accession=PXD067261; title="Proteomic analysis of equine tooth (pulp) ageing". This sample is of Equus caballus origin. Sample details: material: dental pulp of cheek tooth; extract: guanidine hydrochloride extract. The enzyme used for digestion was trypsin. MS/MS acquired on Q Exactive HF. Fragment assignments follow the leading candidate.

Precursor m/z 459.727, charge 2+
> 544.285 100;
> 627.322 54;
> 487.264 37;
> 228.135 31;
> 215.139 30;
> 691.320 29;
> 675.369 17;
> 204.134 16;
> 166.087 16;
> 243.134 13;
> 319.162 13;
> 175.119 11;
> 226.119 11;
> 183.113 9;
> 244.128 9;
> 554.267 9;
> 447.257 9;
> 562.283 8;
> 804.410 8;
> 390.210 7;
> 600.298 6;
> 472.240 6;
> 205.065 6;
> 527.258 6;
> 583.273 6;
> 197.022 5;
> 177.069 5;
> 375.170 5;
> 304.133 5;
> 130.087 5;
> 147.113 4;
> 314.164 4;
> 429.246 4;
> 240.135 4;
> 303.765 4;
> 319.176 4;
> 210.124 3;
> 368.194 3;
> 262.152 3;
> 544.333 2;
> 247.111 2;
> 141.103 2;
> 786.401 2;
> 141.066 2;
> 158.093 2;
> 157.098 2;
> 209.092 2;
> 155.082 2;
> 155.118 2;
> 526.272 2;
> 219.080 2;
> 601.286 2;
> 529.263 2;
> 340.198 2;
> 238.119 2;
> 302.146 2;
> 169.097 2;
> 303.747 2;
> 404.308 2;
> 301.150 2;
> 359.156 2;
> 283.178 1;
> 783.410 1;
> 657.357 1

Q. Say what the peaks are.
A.
141.103	int(PA-CO)
155.082	int(GP)
157.098	int(GV)
158.093	y1-NH3
169.097	int(PA)
175.119	y1
177.069	int(M(+15.99)G-CO)
205.065	int(M(+15.99)G)
210.124	b3-H2O
226.119	int(GPA)
228.135	b3
247.111	int(VM(+15.99))
262.152	y2
302.146	y3-NH3
304.133	int(GVM(+15.99))
319.176	y3
368.194	b5-CH4SO
375.170	b4
390.210	y4
487.264	y5
526.272	y6-H2O
527.258	y6-NH3
544.285	y6
627.322	y7-CH4SO
691.320	y7
783.410	y9-CH4SO

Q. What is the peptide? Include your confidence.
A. AGVM(+15.99)GPAGSR - very strong, 99%

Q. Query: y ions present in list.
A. y1, y2, y3, y4, y5, y6 and y7.

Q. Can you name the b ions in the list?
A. b3 and b4.

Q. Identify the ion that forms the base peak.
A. m/z 544.285: y6, the last 6 residues (GPAGSR), charge 1+.